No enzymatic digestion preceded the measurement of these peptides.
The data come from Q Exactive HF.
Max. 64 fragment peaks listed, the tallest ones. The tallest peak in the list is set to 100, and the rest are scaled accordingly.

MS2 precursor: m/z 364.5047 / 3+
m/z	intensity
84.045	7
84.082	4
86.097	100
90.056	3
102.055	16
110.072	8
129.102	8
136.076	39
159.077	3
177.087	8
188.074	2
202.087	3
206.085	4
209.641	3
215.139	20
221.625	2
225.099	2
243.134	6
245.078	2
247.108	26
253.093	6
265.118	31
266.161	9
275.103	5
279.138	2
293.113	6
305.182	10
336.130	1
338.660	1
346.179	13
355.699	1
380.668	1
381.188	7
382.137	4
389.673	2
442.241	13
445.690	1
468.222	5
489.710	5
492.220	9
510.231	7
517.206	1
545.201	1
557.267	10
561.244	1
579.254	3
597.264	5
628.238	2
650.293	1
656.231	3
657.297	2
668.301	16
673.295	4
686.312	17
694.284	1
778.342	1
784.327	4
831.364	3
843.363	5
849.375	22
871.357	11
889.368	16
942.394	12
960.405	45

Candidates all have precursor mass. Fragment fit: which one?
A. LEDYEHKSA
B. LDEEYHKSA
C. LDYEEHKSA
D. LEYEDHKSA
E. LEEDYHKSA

D, LEYEDHKSA.

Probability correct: 0.99
Identified fragments: 84.045: imm(E-18); 84.082: imm(K-17); 86.097: imm(L/I); 90.056: y1; 102.055: imm(E); 110.072: imm(H); 136.076: imm(Y); 159.077: y2-18; 177.087: y2; 215.139: a2; 221.625: y4^2+; 225.099: internal DH-28; 243.134: b2; 245.078: internal ED; 253.093: internal DH; 265.118: internal EY-28; 266.161: internal HK; 275.103: internal EY-18; 279.138: y5^2+; 293.113: internal EY; 305.182: y3; 381.188: internal DHK; 382.137: internal EDH; 442.241: y4; 468.222: internal DHKS; 489.710: y8^2+; 510.231: internal EDHK; 545.201: internal YEDH; 557.267: y5; 668.301: y6-18; 686.312: y6; 831.364: y7-18; 849.375: y7; 960.405: y8-18